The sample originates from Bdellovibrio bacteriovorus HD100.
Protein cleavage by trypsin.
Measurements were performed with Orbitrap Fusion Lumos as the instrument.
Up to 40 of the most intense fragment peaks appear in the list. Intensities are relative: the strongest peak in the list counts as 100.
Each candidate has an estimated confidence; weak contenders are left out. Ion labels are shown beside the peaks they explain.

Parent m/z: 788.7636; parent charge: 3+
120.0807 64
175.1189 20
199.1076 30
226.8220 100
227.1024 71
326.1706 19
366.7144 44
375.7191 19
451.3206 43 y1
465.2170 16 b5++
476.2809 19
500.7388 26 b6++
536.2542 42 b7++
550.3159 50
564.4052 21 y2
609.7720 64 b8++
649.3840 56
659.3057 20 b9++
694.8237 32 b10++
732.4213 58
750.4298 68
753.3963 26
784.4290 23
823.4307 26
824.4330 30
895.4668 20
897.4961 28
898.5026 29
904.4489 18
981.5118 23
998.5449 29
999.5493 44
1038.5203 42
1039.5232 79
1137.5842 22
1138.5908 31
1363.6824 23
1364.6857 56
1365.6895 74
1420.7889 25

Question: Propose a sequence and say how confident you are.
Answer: [+304.2071]-DHENEAAM[+15.9949]VALAEVLK[+304.2071]
Estimated confidence: 0.99